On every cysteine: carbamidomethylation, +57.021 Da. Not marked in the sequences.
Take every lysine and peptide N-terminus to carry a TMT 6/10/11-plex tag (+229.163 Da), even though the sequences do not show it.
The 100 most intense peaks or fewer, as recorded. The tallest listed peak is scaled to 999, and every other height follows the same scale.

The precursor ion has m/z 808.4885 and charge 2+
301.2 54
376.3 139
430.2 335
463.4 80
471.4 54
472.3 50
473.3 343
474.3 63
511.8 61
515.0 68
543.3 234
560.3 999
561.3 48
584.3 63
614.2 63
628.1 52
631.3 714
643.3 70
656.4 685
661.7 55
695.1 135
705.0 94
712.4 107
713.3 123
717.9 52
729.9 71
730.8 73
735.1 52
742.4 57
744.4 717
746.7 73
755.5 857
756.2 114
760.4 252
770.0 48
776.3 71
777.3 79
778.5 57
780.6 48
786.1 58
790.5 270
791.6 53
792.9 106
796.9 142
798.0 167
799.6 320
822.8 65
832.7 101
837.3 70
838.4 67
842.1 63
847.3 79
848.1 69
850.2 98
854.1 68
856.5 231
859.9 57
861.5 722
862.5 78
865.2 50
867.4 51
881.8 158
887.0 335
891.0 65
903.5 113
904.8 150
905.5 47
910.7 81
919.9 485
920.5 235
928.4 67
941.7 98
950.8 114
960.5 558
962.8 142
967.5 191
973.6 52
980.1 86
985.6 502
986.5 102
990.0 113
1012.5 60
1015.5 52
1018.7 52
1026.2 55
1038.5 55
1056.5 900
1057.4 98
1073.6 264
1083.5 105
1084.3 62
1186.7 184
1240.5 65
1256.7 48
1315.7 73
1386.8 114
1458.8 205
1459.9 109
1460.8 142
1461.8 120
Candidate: AELLVTEAPSK
ID confidence: 99%
PTMs: only the fixed ones
Chemical formula: C67[13C]8H128N14[15N]2O22
Theoretical neutral mass: 1614.9598 Da
Precursor mass error: +1.6 ppm
From protein: Basement membrane-specific heparan sulfate proteoglycan core protein (HSPG2, P98160)
Organism: Homo sapiens
Order not shown by the fragments: none
Assignments: 301.2 -> b1, 376.3 -> y1, 430.2 -> b2, 463.4 -> y2, 543.3 -> b3, 560.3 -> y3, 561.3 -> y3 iso1, 631.3 -> y4, 656.4 -> b4, 742.4 -> y5-H2O, 755.5 -> b5, 760.4 -> y5, 799.6 -> precursor-H2O++, 856.5 -> b6, 861.5 -> y6, 862.5 -> y6 iso1, 960.5 -> y7, 967.5 -> b7-H2O, 985.6 -> b7, 986.5 -> b7 iso1, 1038.5 -> b8-H2O, 1056.5 -> b8, 1057.4 -> b8 iso1, 1073.6 -> y8, 1186.7 -> y9, 1240.5 -> b10, 1315.7 -> y10

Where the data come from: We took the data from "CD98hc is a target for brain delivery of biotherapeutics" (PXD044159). The sample was obtained from Homo sapiens. For digestion, trypsin was used. The instrument in this experiment was Orbitrap Fusion; ions were fragmented by CID. Fragment m/z values are accurate only to about 0.5.